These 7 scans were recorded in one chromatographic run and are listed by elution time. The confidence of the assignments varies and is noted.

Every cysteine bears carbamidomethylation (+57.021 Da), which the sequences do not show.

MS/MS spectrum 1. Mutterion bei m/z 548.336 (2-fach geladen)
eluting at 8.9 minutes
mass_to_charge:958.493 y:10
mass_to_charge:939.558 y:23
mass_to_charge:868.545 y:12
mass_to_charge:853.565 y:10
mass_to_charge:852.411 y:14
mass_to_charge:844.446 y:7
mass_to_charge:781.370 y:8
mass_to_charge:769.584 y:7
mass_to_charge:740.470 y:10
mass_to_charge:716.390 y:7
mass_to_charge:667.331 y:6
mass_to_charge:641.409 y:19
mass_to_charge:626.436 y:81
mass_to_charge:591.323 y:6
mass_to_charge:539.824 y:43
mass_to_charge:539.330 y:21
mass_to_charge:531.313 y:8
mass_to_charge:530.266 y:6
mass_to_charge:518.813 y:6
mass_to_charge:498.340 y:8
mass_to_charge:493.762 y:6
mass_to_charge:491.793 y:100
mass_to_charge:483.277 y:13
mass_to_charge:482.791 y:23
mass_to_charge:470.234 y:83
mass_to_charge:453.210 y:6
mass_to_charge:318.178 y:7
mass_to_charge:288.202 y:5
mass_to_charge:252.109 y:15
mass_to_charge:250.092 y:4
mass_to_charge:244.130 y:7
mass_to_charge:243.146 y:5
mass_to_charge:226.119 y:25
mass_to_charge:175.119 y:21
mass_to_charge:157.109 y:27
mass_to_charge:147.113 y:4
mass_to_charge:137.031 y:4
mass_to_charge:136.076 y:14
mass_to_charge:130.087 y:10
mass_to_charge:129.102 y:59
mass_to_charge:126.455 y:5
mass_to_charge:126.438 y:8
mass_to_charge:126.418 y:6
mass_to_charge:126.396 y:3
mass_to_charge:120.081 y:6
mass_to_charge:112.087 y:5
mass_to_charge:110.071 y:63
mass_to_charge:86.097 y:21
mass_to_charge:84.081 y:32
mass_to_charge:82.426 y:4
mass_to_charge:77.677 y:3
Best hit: unassigned

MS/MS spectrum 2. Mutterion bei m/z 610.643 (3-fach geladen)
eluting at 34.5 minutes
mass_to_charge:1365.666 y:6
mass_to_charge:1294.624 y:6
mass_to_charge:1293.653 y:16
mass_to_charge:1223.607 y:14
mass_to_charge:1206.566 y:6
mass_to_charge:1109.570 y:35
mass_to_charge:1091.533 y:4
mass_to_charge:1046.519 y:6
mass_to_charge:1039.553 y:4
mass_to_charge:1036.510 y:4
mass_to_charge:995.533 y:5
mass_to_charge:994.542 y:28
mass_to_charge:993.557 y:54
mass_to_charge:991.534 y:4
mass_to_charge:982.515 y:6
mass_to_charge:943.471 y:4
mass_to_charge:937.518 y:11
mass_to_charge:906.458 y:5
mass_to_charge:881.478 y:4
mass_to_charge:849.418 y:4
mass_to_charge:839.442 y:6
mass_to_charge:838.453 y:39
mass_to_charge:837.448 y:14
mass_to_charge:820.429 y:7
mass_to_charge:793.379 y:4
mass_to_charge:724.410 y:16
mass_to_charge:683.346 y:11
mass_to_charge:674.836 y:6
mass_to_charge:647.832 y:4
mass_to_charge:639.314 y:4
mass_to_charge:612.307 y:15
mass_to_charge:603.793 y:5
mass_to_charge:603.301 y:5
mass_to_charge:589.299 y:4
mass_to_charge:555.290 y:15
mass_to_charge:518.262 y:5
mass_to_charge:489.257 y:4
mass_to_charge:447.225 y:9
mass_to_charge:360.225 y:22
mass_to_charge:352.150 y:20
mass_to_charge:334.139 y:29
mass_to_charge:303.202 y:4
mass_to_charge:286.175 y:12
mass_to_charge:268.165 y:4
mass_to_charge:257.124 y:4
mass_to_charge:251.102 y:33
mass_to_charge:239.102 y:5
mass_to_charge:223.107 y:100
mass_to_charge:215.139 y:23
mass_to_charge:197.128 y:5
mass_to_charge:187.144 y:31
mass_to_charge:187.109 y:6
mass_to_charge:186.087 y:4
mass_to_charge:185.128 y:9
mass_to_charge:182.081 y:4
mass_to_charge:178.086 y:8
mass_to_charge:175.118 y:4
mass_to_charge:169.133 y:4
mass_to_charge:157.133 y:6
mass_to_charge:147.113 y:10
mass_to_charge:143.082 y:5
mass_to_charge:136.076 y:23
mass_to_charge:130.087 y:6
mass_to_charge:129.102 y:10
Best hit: unassigned

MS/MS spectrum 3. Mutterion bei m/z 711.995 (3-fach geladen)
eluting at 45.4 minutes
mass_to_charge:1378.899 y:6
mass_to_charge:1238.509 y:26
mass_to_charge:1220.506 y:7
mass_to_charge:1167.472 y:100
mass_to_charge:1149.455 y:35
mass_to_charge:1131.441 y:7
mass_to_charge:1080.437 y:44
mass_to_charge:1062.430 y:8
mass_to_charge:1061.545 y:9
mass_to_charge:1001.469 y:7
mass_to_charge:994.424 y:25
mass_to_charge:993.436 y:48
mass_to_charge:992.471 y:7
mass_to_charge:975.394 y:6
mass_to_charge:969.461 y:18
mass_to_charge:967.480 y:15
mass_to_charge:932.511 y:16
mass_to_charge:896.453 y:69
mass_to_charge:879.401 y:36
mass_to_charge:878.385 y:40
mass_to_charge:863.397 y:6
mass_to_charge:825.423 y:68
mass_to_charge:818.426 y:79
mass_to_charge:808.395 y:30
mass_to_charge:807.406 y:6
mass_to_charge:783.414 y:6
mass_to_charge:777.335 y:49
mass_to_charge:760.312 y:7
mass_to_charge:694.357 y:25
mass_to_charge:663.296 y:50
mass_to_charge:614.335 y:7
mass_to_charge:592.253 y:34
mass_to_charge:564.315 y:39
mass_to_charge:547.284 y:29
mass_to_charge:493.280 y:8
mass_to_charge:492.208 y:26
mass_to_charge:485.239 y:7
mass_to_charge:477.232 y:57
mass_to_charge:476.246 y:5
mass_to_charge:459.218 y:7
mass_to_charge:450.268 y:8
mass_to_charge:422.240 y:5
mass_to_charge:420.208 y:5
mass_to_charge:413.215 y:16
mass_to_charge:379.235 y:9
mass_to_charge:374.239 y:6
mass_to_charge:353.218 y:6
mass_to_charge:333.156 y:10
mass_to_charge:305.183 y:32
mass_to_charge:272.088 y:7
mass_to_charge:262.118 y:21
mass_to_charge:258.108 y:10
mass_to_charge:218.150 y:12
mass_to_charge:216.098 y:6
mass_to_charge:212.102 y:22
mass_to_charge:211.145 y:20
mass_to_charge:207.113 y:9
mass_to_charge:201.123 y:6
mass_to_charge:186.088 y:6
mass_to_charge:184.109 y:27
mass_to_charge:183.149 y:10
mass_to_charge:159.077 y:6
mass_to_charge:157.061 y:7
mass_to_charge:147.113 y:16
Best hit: none found

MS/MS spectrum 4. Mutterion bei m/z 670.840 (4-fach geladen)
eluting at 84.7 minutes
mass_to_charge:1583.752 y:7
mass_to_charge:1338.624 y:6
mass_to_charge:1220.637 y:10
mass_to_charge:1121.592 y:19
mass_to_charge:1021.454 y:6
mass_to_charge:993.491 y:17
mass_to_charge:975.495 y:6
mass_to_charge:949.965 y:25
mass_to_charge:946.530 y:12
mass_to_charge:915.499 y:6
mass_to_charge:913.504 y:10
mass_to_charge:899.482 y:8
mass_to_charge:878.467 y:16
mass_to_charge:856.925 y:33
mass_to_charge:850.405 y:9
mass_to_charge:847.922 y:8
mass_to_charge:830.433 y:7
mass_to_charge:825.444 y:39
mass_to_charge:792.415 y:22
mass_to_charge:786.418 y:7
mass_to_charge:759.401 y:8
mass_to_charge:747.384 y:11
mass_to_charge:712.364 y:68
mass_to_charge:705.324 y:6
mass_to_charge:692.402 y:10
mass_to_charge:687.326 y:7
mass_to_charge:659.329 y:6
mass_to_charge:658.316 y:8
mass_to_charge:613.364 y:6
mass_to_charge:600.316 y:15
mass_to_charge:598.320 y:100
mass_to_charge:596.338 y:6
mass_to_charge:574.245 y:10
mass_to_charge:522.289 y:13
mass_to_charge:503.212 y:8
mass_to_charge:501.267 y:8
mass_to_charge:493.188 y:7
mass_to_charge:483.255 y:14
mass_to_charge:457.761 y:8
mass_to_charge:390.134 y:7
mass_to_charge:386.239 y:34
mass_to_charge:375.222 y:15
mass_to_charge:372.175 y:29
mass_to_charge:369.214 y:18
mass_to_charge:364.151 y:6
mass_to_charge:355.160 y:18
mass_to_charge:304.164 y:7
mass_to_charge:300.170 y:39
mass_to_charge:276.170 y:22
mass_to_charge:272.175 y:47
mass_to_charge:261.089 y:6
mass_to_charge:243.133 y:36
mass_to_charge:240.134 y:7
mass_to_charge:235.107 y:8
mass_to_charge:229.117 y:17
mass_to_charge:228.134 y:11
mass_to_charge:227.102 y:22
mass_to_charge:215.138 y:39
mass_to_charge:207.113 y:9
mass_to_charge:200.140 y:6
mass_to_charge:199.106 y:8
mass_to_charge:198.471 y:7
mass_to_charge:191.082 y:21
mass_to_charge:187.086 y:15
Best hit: no reliable match

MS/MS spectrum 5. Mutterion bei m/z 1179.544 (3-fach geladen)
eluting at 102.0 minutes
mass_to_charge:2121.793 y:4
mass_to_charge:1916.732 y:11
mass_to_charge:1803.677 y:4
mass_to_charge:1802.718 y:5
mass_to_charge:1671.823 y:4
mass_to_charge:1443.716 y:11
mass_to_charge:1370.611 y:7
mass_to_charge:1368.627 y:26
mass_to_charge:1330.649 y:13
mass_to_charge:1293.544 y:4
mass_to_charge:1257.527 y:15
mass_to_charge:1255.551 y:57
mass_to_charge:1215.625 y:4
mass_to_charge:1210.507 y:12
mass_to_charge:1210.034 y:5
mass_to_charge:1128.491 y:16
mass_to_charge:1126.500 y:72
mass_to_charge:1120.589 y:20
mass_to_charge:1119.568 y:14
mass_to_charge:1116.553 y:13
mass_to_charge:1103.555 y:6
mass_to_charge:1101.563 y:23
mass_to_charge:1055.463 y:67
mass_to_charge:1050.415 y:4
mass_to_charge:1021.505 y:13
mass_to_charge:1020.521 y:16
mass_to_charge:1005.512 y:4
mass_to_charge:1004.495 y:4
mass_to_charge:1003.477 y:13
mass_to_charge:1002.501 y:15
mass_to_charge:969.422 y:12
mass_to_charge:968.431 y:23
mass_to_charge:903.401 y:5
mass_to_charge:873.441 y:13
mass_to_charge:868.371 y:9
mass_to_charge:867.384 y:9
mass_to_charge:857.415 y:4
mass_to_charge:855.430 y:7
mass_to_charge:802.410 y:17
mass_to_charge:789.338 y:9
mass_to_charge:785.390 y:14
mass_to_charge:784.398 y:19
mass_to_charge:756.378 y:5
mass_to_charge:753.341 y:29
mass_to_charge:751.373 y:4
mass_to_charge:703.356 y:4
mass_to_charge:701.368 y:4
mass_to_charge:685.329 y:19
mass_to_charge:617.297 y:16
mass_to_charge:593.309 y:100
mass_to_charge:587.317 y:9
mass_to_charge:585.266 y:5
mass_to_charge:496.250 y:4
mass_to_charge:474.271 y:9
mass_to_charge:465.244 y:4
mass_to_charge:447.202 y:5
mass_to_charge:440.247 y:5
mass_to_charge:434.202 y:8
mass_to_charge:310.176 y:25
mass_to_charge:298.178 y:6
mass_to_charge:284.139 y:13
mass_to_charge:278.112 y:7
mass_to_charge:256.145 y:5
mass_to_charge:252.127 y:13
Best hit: unassigned
Part of the spectrum fits: VGYNPATVAFVPISGFNGDNM(+15.99)LEASTNCPWYK (3+), giving y2 310.176; b4 434.202; y4 593.309; y5 753.341; b8 802.410; y6 867.384; b9 873.441; y7 968.431; b10 1020.521; y8 1055.463; y9 1126.500; y11 1368.627

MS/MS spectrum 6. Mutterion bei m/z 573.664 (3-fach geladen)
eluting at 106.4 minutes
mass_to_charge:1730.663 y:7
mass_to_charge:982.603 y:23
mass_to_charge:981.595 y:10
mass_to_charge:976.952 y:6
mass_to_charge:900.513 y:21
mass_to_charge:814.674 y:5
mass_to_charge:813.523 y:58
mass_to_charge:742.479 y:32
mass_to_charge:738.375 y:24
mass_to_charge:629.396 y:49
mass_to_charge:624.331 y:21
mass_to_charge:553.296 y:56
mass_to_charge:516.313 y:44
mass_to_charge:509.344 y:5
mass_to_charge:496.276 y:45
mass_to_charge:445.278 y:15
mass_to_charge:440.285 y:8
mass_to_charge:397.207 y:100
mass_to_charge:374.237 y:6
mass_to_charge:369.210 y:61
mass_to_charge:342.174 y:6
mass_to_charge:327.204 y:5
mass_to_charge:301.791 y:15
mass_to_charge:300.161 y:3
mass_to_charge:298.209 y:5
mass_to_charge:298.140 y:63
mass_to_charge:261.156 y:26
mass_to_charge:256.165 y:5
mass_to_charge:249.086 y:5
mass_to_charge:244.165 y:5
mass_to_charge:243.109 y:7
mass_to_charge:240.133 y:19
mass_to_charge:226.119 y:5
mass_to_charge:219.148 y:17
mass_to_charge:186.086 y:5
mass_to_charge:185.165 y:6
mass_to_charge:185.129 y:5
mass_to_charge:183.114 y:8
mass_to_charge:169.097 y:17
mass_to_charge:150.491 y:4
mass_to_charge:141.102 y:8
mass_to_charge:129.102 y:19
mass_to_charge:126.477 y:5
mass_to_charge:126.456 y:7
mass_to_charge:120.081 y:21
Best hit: unidentified

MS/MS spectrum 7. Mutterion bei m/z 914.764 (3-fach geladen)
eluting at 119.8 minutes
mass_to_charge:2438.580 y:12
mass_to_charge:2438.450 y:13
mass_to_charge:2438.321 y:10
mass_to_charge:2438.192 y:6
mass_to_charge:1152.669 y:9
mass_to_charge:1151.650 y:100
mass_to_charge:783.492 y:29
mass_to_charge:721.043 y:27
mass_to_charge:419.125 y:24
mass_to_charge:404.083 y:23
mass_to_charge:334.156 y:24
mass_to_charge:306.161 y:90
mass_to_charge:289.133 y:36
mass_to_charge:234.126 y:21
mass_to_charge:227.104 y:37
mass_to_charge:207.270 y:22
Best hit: none found

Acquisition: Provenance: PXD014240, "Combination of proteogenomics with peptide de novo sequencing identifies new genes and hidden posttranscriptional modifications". The origin of the sample is Sordaria macrospora. Conditions of this sample: strain: R19027 (wild type); genotype: wild type; genome: PRJNA391581; material: mycelium; time: 7 days; medium: BMM liquid medium; method: trypsin digestion, pH 8. Proteolysis: trypsin.